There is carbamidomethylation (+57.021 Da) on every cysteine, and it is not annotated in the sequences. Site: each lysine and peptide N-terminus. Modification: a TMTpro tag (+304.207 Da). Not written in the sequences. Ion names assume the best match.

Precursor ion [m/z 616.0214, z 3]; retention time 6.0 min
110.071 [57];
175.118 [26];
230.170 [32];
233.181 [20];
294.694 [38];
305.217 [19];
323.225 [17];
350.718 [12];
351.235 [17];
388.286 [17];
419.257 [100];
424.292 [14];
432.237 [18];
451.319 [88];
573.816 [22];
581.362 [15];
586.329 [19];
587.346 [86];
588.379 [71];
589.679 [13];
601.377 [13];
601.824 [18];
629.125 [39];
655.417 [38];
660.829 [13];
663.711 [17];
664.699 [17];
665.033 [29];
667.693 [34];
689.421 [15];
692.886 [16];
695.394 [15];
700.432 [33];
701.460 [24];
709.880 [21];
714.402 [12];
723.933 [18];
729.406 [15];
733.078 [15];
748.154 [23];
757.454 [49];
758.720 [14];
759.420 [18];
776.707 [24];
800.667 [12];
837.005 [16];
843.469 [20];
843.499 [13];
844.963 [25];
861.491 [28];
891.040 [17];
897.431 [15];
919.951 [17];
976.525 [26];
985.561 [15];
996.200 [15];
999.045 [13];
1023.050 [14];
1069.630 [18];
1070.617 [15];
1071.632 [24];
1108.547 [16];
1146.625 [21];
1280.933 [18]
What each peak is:
* 451.319 = y1 +K
* 588.379 = y2 +H
* 294.694 = y2^2
* 701.460 = y3 +L
* 351.235 = y3^2
* 861.491 = y4 +C
* 976.525 = y5 +D
* 1146.625 = y7 +GI
* 573.816 = y7^2
* 714.402 = y10^2 +PAL
* 419.257 = b1 +N
* 587.346 = b3 +PA
* 700.432 = b4 +L
* 757.454 = b5 +G
* 985.561 = b7 +ID
* 110.071 = imm H
Proposed peptide: NPALGIDCLHK
Conf.: firm, 99%
Modified residues: only the fixed ones | Calculated mass: 1845.0428 Da | Mass error: -0.2 ppm | Share of listed intensity explained: 43% | Bond coverage: 9 of 10 | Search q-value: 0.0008 | Protein match: T-complex protein 1 subunit epsilon (CCT5, P48643) | Neutral mass: 1845.042 Da | Termini: one end was not made by the enzyme | Stretches of unproven order: P2-A3

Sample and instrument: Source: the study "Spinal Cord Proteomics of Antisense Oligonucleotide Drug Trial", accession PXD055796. The sample under study is from Homo sapiens. Sample details: run type: fraction series; material: spinal cord tissue; extract: high-pH reversed-phase peptide fraction; fraction: 05. The proteins underwent trypsin digestion. Acquisition: HCD on Orbitrap Astral.